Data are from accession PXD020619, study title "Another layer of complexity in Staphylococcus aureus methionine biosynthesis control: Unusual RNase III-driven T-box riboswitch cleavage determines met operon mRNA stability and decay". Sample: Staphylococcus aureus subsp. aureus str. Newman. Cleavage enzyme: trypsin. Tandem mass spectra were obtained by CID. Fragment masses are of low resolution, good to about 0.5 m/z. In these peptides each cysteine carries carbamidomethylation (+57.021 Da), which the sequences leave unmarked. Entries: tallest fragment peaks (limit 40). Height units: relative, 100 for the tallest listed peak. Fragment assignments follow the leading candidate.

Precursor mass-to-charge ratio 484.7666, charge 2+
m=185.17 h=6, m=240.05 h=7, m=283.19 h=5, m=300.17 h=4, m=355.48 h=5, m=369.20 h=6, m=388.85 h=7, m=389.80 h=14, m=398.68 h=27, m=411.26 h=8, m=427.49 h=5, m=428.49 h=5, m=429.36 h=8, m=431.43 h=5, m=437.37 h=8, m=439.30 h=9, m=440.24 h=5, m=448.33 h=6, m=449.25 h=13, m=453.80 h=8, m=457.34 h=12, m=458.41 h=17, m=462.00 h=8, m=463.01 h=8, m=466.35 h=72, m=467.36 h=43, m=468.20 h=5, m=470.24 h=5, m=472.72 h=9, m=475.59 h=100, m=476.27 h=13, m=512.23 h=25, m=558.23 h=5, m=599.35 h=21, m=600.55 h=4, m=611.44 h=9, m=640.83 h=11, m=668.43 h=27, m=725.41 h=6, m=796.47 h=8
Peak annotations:
411.26,y4
512.23,y5
611.44,y6
668.43,y7
796.47,y8
398.68,y8^2
449.25,y9^2
457.34,b5
558.23,b6
389.80,y8-H2O^2
283.19,b3-H2O
439.30,b5-H2O
475.59,precursor-H2O^2
Peptide candidates:
#1 ATQGVTAQGK[Label:13C(6)15N(2)] (very strong)
Modifications: a heavy SILAC label on K10; Calculated monoisotopic mass: 967.5178 Da; Mass error: +0.9 ppm; Share of listed intensity explained: 46%; From protein: Cmp binding factor 1 (NWMN_1734, A0A0H3KHB0); Position in protein: 22-31; Organism: Staphylococcus aureus; Precursor neutral mass: 967.519 Da